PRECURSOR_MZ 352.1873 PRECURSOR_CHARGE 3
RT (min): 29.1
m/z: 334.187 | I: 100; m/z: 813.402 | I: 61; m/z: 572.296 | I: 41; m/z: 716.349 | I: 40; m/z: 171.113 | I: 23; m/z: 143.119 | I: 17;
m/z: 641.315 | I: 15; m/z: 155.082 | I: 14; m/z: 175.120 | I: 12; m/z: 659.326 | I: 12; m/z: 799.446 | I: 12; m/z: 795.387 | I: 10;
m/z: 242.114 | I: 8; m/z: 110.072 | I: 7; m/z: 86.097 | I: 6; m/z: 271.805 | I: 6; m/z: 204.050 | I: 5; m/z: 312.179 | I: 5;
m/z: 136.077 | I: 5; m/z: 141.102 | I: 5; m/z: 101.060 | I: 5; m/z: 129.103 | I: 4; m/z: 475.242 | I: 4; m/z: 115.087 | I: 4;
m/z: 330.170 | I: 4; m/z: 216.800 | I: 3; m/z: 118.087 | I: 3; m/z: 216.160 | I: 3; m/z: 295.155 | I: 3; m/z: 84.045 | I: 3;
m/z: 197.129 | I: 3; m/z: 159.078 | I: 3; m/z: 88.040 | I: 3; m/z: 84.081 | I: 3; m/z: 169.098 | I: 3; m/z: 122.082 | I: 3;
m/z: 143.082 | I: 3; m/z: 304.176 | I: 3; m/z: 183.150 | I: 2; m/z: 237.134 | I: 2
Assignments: 813.402 is y7, 572.296 is y4, 716.349 is y6, 171.113 is b2, 143.119 is a2, 641.315 is y5-H2O, 155.082 is int PG, 175.120 is y1, 659.326 is y5, 795.387 is y7-H2O, 242.114 is int PGS, 110.072 is immonium H, 271.805 is y7^3, 312.179 is y2, 136.077 is immonium Y, 141.102 is int AP-CO, 475.242 is y3, 115.087 is int AA-CO, 330.170 is y5^2, 295.155 is y2-NH3, 169.098 is int AP, 143.082 is int AA
Ranked matches:
1. VAAPGSPYHR - confident
Modifications: none
Calculated monoisotopic mass: 1053.5356 Da
Intensity explained: 64%
Bond coverage: 8 of 9
Taxon: Homo sapiens
Precursor neutral mass: 1053.540 Da

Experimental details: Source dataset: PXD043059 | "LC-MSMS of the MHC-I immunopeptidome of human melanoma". Sample species: Homo sapiens. Experimental condition: extract: MHC class I immunoprecipitated peptides. No protease was used to prepare these peptides. Spectra from orbitrap.